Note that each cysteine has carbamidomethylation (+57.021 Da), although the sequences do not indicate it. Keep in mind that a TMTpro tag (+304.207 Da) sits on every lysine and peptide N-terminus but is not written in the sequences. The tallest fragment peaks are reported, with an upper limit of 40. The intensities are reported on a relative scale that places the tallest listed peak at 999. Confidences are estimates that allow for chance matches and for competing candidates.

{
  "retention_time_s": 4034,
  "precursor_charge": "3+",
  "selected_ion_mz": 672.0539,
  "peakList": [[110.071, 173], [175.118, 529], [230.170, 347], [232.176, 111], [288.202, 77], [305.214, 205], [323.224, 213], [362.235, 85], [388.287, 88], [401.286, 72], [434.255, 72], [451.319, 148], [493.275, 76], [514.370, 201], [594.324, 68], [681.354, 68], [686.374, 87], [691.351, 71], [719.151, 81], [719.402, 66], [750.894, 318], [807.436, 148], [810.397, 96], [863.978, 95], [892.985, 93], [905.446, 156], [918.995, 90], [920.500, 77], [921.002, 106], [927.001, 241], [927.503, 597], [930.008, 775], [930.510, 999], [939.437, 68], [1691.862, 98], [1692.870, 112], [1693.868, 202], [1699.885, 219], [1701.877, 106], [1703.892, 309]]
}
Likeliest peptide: GMTSEEKEILIR (almost certain, 99%)
Modified residues: only the fixed ones
Elemental formula: C75[13C]14H154N18[15N]4O27S
Monoisotopic mass: 2013.1426 Da
Mass error: -1.3 ppm
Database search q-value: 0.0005
Protein: Periostin (POSTN, Q15063)
Observed mass: 2013.140 Da
Identified fragments: 175.118: y1; 288.202: y2; 305.214: whole tag; 362.235: b1; 401.286: y3; 493.275: b2; 514.370: y4; 594.324: b3; 681.354: b4; 686.374: b7^2; 750.894: b8^2; 807.436: b9^2; 810.397: b5; 863.978: b10^2; 939.437: b6

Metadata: Sample origin: Homo sapiens. Proteolytic enzyme: trypsin. The mass spectrometer used was Orbitrap Exploris 480, with HCD as the fragmentation method.